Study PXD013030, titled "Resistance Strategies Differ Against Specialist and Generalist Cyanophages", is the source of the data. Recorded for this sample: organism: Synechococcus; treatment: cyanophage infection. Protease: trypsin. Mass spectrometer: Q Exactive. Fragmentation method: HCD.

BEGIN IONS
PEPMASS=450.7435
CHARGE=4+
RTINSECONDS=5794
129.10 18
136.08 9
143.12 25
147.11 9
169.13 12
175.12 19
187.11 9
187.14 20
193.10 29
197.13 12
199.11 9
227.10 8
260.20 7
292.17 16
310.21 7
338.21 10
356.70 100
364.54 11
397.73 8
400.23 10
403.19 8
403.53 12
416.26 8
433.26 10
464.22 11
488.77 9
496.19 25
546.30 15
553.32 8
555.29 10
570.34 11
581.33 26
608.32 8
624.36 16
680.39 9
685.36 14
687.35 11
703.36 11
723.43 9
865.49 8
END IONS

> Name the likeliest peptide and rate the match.
LAHTANTPEAAVAHLQR
Probability: 0.99

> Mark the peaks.
175.12 (y1); 364.54 (y10^3); 397.73 (y7^2); 416.26 (y3); 433.26 (y8^2); 488.77 (y9-18^2); 546.30 (y10^2); 553.32 (y4); 608.32 (b6); 624.36 (y5); 723.43 (y6); 865.49 (y8)

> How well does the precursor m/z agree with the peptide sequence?
The m/z calculates to 450.7432, so the error is +0.6 ppm.